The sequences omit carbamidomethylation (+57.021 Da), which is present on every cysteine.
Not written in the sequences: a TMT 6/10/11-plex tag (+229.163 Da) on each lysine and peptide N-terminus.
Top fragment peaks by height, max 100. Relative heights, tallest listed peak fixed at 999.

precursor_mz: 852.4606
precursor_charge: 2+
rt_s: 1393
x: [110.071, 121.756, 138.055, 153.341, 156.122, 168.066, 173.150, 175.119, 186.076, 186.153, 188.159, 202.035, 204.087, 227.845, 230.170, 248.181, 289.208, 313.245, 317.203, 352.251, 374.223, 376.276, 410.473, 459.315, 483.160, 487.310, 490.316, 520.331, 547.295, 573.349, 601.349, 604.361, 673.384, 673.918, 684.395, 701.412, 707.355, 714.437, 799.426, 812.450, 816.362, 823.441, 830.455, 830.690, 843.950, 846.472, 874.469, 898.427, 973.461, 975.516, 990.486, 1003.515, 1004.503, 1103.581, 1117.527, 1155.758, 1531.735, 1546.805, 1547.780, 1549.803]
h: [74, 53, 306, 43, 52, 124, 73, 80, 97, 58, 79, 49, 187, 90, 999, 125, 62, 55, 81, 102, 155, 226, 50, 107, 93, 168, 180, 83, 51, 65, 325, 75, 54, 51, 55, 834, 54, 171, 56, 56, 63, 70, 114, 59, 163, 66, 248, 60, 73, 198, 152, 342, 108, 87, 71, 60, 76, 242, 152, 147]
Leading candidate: SGLNLCEPNNK
Estimated confidence: 0.99
Could also be: none found
Modified residues: only the fixed ones
Molecular formula: C66[13C]8H124N18[15N]2O23S
Theoretical neutral mass: 1702.9078 Da
Share of listed intensity explained: 60%
Backbone bonds with an ion: 10 of 10
Organism: Homo sapiens
Precursor neutral mass: 1702.907 Da
Annotated peaks: [(230.170, "whole tag"), (289.208, "a_1"), (317.203, "b_1"), (374.223, "b_2"), (376.276, "y_1"), (459.315, "a_3"), (487.310, "b_3"), (490.316, "y_2"), (601.349, "b_4"), (604.361, "y_3"), (684.395, "y_4-NH3"), (701.412, "y_4"), (714.437, "b_5"), (812.450, "y_5-H2O"), (830.455, "y_5"), (843.950, "precursor-NH3^2+"), (846.472, "a_6"), (874.469, "b_6"), (973.461, "y_6-NH3"), (975.516, "a_7"), (990.486, "y_6"), (1003.515, "b_7"), (1103.581, "y_7")]

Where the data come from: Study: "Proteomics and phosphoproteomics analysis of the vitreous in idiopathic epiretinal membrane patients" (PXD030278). The sample derives from Homo sapiens. Cleavage enzyme: trypsin. Acquisition: HCD on Orbitrap Exploris 480.